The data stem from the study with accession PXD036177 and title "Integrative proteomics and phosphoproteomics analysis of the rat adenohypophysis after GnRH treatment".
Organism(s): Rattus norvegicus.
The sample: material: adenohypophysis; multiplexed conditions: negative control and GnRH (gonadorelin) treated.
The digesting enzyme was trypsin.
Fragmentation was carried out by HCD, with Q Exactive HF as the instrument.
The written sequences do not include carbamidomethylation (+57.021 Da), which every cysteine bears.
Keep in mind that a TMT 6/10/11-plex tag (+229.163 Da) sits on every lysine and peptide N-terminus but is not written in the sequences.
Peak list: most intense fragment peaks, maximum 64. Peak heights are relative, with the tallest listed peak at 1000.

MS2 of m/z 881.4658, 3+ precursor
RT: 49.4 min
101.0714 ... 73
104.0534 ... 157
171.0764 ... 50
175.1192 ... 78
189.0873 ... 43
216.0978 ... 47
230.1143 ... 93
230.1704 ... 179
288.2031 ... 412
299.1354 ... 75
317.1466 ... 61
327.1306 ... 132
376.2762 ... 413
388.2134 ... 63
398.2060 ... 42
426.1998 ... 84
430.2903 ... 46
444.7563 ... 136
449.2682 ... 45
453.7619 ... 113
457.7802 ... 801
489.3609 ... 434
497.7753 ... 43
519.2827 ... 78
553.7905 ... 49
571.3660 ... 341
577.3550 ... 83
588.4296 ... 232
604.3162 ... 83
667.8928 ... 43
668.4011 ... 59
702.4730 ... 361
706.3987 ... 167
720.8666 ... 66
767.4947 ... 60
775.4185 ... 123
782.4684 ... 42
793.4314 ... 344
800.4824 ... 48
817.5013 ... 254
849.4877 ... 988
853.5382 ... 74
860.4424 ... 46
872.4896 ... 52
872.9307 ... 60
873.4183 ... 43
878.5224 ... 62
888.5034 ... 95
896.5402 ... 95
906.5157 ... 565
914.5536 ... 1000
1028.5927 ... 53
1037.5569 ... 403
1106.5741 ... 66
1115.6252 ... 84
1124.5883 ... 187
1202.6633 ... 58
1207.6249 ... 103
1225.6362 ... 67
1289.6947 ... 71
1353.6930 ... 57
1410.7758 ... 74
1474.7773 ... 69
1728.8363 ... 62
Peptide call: SLFESIMSTQSSSNPN(deam)NVLK (confidence 0.98)
PTMs: deamidation on N16; Chemical formula: C108[13C]8H190N26[15N]2O39S; Precursor mass error: +3.1 ppm; Explained intensity: 69%; Cleavages seen: 18 of 19; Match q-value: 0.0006; From protein: Phosphoribosylformylglycinamidine synthase (Pfas, D4AB17); Protein positions: 249-268; Order not shown by the fragments: S1-L2
Assigned peaks: [(376.2762, "y1 +K"), (489.3609, "y2 +L"), (588.4296, "y3 +V"), (702.4730, "y4 +N"), (817.5013, "y5 +N(deam)"), (914.5536, "y6 +P"), (457.7802, "y6^2"), (1028.5927, "y7 +N"), (1115.6252, "y8 +S"), (1202.6633, "y9 +S"), (1289.6947, "y10 +S"), (430.2903, "b2 +SL"), (577.3550, "b3 +F"), (706.3987, "b4 +E"), (793.4314, "b5 +S"), (906.5157, "b6 +I"), (1037.5569, "b7 +M"), (1124.5883, "b8 +S"), (1225.6362, "b9 +T"), (1353.6930, "b10 +Q"), (1728.8363, "b14"), (449.2682, "y6-17^2"), (775.4185, "b5-18"), (888.5034, "b6-18"), (1106.5741, "b8-18"), (1207.6249, "b9-18"), (878.5224, "a6"), (171.0764, "internal-ST-18"), (189.0873, "internal-ST"), (216.0978, "internal-QS"), (230.1143, "internal-TQ"), (299.1354, "internal-SNP"), (317.1466, "internal-STQ"), (327.1306, "internal-NPN(deam)"), (426.1998, "internal-PN(deam)NV"), (101.0714, "imm. Q"), (104.0534, "imm. M"), (230.1704, "tag ion")]